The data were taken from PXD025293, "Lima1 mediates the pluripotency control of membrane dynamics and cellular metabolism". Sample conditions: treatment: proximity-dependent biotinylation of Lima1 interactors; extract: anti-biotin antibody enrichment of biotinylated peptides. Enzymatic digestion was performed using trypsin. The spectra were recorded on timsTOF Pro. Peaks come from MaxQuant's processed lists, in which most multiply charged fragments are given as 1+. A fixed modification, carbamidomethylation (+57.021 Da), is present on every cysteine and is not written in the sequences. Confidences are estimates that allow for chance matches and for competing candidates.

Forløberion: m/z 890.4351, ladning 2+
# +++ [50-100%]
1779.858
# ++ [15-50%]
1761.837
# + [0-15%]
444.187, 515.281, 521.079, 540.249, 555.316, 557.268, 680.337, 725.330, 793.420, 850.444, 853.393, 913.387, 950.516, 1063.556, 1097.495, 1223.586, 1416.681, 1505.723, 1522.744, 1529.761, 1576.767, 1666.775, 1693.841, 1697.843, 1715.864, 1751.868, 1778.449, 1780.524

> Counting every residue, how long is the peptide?
Residue count: 15.

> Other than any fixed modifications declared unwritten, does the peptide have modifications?
Affirmative: oxidation on M11.

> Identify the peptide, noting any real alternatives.
QEWICNVGISM[Oxidation]GLTR
Confidence in the match: fairly confident
Alternative assignments: nothing close

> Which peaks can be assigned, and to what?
[(444.19, "b3"), (540.25, "b4-NH3"), (557.27, "b4"), (680.34, "y6"), (793.42, "y7"), (850.44, "y8"), (913.39, "b7-NH3"), (1063.56, "y10"), (1223.59, "y11"), (1505.72, "y13-NH3"), (1522.74, "y13"), (1779.86, "prec")]

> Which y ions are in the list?
y6, y7, y8, y10, y11 and y13.

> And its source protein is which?
Guanine nucleotide-binding protein-like 3 (Gnl3, Q8CI11), residues 271 to 285.

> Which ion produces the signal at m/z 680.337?
The peak at m/z 680.337 belongs to y6, i.e. the last 6 residues (SMGLTR), charge 1+.

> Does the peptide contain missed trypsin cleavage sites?
No.